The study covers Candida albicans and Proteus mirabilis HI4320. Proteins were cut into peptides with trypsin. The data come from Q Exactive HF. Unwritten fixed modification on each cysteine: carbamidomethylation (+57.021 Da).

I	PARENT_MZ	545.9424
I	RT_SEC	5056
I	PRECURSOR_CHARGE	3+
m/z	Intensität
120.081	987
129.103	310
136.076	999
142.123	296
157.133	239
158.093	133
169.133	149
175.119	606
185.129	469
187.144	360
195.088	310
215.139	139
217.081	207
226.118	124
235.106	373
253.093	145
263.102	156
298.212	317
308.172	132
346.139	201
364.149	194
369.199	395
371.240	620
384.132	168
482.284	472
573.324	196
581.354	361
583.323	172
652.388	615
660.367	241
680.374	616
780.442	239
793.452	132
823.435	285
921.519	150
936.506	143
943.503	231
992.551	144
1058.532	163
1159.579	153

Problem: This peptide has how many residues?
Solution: A total of 14 residues.

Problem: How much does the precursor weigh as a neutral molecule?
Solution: 1634.805 Da, obtained as 3 × (m/z − 1.00728).

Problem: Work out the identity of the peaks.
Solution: 175.119 [y1 +R], 369.199 [y3 +GH], 482.284 [y4 +I], 581.354 [y5 +V], 652.388 [y6 +A], 780.442 [y7 +Q], 943.503 [y8 +Y], 1058.532 [y9 +D], 1159.579 [y10 +T], 215.139 [b2 +IT], 158.093 [y1-NH3], 187.144 [a2], 195.088 [internal-GH], 217.081 [internal-TD], 235.106 [internal-DF-CO], 263.102 [internal-DF], 308.172 [internal-IGH], 346.139 [internal-TDF-H2O], 364.149 [internal-TDF], 120.081 [imm F], 136.076 [imm Y]

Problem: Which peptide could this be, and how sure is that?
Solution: ITDFTDYQAVIGHR, near certain
Apparently also in the isolation window: ALILPPDPVR [z=2] - 185.129 [b2], 298.212 [b3], 371.240 [y3], 583.323 [y5], 680.374 [y6], 793.452 [y7]